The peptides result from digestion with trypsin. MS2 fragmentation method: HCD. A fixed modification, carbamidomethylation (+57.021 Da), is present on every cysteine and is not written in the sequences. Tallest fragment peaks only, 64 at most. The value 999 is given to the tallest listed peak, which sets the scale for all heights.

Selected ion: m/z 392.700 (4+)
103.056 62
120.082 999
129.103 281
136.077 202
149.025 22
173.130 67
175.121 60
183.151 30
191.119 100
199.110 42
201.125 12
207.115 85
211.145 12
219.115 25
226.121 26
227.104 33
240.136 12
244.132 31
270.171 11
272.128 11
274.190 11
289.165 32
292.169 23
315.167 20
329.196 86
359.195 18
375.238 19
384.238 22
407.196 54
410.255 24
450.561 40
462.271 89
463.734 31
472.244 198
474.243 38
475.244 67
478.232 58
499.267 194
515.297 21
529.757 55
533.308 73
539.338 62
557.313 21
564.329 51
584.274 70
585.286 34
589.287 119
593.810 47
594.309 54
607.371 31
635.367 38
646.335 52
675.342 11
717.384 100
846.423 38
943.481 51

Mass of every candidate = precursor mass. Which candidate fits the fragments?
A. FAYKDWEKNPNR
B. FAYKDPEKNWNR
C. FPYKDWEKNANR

Which one? B, FAYKDPEKNWNR. b and y ions matched to peaks: 11 for A, 16 for B and 3 for C.

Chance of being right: 99%
Peak identities:
F immonium: 120.082
Y immonium: 136.077
y7^2: 472.244
y4: 589.287
a2: 191.119
y5: 717.384
y3: 475.244
y1: 175.121
int. AYKD: 478.232
y8^2: 529.757
y9^2+i: 594.309
int. YKD: 407.196
y7: 943.481
y9^2: 593.810
int. PE-CO: 199.110
y10^3: 450.561
y11^3: 474.243
y6: 846.423
y9-NH3^2: 585.286
int. PE: 227.104
y2: 289.165
int. KD: 244.132
y7-NH3^2: 463.734
b2: 219.115
int. YK: 292.169
y7^3: 315.167
y5^2: 359.195
y10^2: 675.342